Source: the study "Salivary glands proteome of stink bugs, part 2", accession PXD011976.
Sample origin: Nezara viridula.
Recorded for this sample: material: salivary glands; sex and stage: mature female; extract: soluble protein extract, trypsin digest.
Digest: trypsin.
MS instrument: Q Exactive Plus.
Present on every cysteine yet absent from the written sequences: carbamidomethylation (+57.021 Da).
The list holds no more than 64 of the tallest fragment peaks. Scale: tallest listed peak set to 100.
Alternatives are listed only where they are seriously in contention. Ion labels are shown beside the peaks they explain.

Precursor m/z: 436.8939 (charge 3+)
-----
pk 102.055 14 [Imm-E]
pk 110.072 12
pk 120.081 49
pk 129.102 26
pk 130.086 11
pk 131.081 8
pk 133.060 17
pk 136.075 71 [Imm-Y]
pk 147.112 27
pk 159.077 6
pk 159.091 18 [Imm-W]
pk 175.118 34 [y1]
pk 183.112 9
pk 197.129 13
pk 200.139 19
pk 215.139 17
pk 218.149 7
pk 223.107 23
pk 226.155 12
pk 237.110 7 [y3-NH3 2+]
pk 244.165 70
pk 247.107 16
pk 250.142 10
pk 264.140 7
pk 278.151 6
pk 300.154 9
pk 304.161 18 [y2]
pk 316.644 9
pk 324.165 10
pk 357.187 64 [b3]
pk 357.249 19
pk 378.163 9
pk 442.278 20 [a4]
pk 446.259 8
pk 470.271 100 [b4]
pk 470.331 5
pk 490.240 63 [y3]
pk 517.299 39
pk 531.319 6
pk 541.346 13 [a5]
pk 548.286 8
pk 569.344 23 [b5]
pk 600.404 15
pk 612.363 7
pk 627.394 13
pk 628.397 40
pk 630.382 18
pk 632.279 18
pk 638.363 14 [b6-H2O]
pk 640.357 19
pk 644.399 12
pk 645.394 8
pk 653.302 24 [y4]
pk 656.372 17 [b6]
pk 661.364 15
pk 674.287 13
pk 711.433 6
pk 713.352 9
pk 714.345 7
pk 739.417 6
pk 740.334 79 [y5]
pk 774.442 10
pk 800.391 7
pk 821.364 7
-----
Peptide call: RAEIVSYWER (99%)
Calculated monoisotopic mass: 1307.6622 Da
Matched intensity: 45%
Bond coverage: 7 of 9
Protein: Spectrin alpha chain (NEZAVI_LOCUS11186, A0A9P0HHY6)
Location: 339-348
Organism: Nezara viridula
Neutral mass: 1307.660 Da